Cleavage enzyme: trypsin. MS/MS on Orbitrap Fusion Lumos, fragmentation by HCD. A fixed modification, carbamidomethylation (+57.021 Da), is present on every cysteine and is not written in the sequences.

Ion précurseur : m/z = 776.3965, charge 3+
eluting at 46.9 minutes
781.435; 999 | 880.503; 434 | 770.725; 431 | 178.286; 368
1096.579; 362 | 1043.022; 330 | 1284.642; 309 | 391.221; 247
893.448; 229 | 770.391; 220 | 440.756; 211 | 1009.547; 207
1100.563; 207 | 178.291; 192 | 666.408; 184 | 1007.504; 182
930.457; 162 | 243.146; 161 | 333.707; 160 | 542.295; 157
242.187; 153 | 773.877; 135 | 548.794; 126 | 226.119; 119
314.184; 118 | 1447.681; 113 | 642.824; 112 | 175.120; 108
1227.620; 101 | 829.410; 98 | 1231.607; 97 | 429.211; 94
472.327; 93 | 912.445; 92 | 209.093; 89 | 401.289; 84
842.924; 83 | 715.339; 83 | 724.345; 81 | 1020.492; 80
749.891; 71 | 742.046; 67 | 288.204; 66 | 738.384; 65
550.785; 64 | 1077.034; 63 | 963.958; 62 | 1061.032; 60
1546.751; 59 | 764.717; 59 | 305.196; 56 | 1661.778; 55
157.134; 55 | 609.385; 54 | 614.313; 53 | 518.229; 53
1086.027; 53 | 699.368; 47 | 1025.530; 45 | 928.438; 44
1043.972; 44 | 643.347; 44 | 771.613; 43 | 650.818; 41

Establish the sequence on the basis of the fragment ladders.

The precursor's neutral mass is 2326.168 Da, given m/z 776.3965 and charge 3+.

y series read C-terminus first; origin at water plus a proton (19.018):
y1 175.120: +156.102 = R
y2 288.204: +113.084 = L/I
y3 401.289: +113.085 = L/I
y4 472.327: +71.038 = A
y5 609.385: +137.058 = H
y6 666.408: +57.023 = G
y7 781.435: +115.027 = a mass that would fit D
y8 880.503: +99.068 = V
y9 1009.547: +129.044 = E
y10 1096.579: +87.032 = S
y11 1227.620: +131.041 = M
y12 1284.642: +57.022 = G
From the final y ion to the full peptide (MH+): 1042.53 = an open gap

b ions read from the N-terminal end; the starting point is a proton (1.007):
b2 243.146: +242.139 = a gap consistent with E + L/I, or K + N
b3 314.184: +71.038 = A
b4 429.211: +115.027 = D
b5 542.295: +113.084 = L/I
b6 643.347: +101.052 = T
b(n) 829.410: +186.063 = a gap consistent with W, or A + D, or E + G
b(n) 930.457: +101.047 = T
b(n) 1100.563: +170.106 = a gap consistent with A + V, or G + L/I
b(n) 1231.607: +131.044 = M
b(n) 1447.681: +216.074 = a gap consistent with D + T, or E + S
b(n) 1546.751: +99.070 = V
b(n) 1661.778: +115.027 = a mass that would fit D

Given the precursor mass, the b ion at 930.457 and the y ion at 1284.642 break bonds that are 113.08 apart: L/I

These singly charged ions give only part of the sequence: [242.139 Da]ADLT[186.063 Da]TLGMSEV[115.027 Da]GHALLR. Each L may be isoleucine.

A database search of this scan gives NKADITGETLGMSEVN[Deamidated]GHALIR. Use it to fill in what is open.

242.139 = NK (calculated 242.138)
186.063 = GE (calculated 186.064)
115.027 = N[Deamidated] (calculated 115.027)
Whole peptide: calculated 2326.159 Da, measured 2326.168.

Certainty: very strong, 99%
Fragment matches: 175.120 -> y1, 226.119 -> b2-NH3, 243.146 -> b2, 288.204 -> y2, 305.196 -> y5++, 314.184 -> b3, 333.707 -> y6++, 391.221 -> y7++, 401.289 -> y3, 429.211 -> b4, 440.756 -> y8++, 472.327 -> y4, 542.295 -> b5, 548.794 -> y10++, 550.785 -> b11++, 609.385 -> y5, 614.313 -> y11++, 642.824 -> y12++, 643.347 -> b6, 650.818 -> b13-H2O++, 666.408 -> y6, 699.368 -> y13++, 715.339 -> b14-H2O++, 724.345 -> b14++, 738.384 -> y21+++, 749.891 -> y14++, 770.391 -> parent-H2O+++, 770.725 -> parent-NH3+++, 773.877 -> b15++, 781.435 -> y7, 829.410 -> b8, 842.924 -> y16++, 880.503 -> y8, 893.448 -> y17++, 912.445 -> b9-H2O, 928.438 -> b18++, 930.457 -> b9, 963.958 -> b19++, 1007.504 -> y19++, 1009.547 -> y9, 1020.492 -> b20++, 1025.530 -> b10-H2O, 1043.022 -> y20++, 1077.034 -> b21++, 1096.579 -> y10, 1100.563 -> b11, 1227.620 -> y11, 1231.607 -> b12, 1284.642 -> y12, 1447.681 -> b14, 1546.751 -> b15, 1661.778 -> b16